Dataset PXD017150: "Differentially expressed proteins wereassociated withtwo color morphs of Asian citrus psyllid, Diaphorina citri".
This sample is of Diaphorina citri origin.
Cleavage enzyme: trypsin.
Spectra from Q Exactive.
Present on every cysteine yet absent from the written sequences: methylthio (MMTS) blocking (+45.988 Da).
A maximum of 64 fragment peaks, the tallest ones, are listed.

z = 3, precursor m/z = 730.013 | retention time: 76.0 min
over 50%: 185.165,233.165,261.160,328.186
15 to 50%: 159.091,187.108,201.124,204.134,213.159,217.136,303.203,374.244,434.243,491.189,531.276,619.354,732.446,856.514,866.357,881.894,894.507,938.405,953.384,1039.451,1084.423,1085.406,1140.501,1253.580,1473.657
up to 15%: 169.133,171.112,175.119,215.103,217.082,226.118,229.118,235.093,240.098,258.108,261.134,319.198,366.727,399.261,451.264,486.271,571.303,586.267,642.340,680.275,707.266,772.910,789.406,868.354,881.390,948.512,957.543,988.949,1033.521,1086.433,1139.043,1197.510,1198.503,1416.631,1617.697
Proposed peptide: VLDVGSGSGYLTTCFAHMVGK 99%
Modifications: only the fixed ones
Theoretical neutral mass: 2187.0163 Da
Cleavages seen: 15 of 20
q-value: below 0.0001
Neutral mass: 2187.017 Da
Residues whose order the peaks leave open: V1-L2, G5-S6, G7-S8, A16-H17, G20-K21
Annotated peaks:
185.165 a2
187.108 y2-NH3
201.124 internal-LD-CO
204.134 y2
213.159 b2
215.103 internal-DV
229.118 internal-LD
303.203 y3
328.186 b3
434.243 y4
571.303 b6
642.340 y6
789.406 y7
881.390 y17²⁺
881.894 y17²⁺ M+1
938.405 y8
1039.451 y9
1140.501 y10
1253.580 y11
1416.631 y12
1473.657 y13
Apparently also in the isolation window: LFLMSWCPDTAK [z=2] - b2 261.160, y3 319.198, b3 374.244, y5 531.276, y6 680.275, y7 866.357, y8 953.384, y9 1084.423, y10 1197.510